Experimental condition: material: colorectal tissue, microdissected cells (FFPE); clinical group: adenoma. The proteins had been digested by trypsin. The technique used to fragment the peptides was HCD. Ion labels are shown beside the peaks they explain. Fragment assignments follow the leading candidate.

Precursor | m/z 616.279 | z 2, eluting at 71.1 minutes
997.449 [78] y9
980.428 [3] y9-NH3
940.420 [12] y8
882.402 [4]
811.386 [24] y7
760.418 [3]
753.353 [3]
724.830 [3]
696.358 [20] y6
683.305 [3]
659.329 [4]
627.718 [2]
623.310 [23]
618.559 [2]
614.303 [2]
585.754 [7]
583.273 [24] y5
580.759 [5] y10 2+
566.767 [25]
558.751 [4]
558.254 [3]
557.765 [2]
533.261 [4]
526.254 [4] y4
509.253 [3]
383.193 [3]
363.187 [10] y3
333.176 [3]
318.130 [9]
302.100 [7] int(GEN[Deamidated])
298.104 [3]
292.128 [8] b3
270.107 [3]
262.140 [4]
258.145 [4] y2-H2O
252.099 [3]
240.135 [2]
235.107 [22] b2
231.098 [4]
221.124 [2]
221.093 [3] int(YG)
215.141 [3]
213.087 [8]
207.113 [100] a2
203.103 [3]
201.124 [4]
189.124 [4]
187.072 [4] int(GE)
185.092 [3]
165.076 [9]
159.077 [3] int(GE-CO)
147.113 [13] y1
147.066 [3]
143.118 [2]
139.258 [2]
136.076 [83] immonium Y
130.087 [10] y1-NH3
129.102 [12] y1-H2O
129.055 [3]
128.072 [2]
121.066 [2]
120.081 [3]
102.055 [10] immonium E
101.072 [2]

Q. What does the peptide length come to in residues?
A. 11 amino acid residues.

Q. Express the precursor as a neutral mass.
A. From (m/z − 1.00728) × 2 we get 1230.543 Da.

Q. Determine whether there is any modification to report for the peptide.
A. Yes. Mods: deamidation on N5.

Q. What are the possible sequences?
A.
1. AYGEN[Deamidated]IGYSEK, 0.99